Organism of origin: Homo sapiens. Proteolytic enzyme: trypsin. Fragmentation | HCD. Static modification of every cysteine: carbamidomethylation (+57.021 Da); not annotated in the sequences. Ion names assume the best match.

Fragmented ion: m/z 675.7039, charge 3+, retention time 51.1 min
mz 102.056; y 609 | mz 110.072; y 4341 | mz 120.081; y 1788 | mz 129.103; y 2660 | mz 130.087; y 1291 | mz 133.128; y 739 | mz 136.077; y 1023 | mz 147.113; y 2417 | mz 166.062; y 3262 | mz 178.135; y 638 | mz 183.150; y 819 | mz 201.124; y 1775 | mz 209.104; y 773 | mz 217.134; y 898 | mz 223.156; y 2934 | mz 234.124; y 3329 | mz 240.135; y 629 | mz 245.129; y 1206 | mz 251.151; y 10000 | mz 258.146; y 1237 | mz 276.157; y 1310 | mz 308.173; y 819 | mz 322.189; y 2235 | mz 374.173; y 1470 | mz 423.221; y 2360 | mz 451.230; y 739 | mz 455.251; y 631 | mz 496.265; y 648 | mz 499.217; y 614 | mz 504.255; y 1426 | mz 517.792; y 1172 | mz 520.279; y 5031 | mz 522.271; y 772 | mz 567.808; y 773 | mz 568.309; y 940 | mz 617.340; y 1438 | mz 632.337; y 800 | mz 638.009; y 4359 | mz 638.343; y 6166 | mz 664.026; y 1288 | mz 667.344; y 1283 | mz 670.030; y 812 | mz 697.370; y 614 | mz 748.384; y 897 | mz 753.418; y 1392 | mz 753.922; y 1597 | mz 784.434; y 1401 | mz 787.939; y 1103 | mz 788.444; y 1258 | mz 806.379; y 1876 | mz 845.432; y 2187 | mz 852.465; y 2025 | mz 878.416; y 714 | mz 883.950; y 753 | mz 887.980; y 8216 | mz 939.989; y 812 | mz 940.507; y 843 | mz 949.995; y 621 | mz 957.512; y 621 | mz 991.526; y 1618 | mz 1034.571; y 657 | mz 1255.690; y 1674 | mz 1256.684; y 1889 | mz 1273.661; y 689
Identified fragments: y1 +K (147.113), y2 +E (276.157), y3 +F (423.221), y4 +P (520.279), y5 +F (667.344), y8 +PNL (991.526), y8²⁺ (496.265), y13²⁺ (787.939), y14²⁺ +E (852.465), y15²⁺ +A (887.980), y16³⁺ +H (638.009), b2 +LH (251.151), b3 +A (322.189), b4 +E (451.230), b5 +A (522.271), b9 (1034.571), b9²⁺ (517.792), b13²⁺ (753.418), b16²⁺ +PFE (939.989), y1-H2O (129.103), y1-NH3 (130.087), y2-H2O (258.146), b5-H2O (504.255), b6-H2O (617.340), a2 (223.156), precursor-NH3³⁺ (670.030), int(HA) (209.104), int(FP-CO) (217.134), int(FP) (245.129), int(PFE) (374.173), imm. E (102.056), imm. H (110.072), imm. F (120.081), y16³⁺+i (638.343), b13²⁺+i (753.922), y13²⁺+i (788.444)
Ranked matches:
1) LHAEAIKRDPNLFPFEK, near certain
PTMs: none | Chemical formula: C94H145N25O25 | Calculated mass: 2024.0843 Da | Precursor mass error: +2.7 ppm | Share of listed intensity explained: 71% | Cleavages seen: 11 of 16 | Protein: Large ribosomal subunit protein mL40 (MRPL40, Q9NQ50) | Residues: 157-173 | Organism: Homo sapiens | Measured neutral mass: 2024.090 Da